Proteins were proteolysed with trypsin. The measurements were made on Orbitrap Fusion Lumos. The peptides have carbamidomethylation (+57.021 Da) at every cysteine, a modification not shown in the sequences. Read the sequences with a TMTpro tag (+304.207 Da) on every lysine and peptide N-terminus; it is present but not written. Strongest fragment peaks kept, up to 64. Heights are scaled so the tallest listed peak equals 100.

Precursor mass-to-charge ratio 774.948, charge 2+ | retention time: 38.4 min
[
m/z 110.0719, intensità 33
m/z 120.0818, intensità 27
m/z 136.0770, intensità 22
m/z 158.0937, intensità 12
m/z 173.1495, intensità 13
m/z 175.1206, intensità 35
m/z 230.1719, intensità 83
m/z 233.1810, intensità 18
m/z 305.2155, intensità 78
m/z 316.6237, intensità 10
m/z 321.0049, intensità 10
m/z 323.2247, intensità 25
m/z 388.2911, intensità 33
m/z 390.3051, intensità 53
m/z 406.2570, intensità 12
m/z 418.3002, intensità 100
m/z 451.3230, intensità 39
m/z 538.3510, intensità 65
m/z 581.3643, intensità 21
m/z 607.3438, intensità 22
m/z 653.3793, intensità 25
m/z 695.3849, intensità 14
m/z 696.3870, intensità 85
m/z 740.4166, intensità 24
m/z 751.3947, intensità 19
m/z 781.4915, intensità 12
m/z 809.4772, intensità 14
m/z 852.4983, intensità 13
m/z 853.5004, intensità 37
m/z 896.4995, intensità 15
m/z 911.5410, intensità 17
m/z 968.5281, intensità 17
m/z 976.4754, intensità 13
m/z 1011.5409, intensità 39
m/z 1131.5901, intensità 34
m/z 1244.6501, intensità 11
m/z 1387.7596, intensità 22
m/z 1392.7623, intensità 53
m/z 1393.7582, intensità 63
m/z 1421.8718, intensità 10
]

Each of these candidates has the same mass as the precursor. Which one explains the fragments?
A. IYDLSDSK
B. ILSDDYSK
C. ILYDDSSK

Pick A, IYDLSDSK. The matched b and y ions number 13 for A, 5 for B and 7 for C.

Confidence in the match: 99%
Peak assignments: Y immonium (136.0770), cleaved tag (305.2155), a1 (390.3051), b1 (418.3002), y1 (451.3230), y2 (538.3510), b2 (581.3643), y3 (653.3793), b3 (696.3870), y4 (740.4166), b4 (809.4772), y5 (853.5004), b5 (896.4995), y6 (968.5281), b6 (1011.5409), y7 (1131.5901)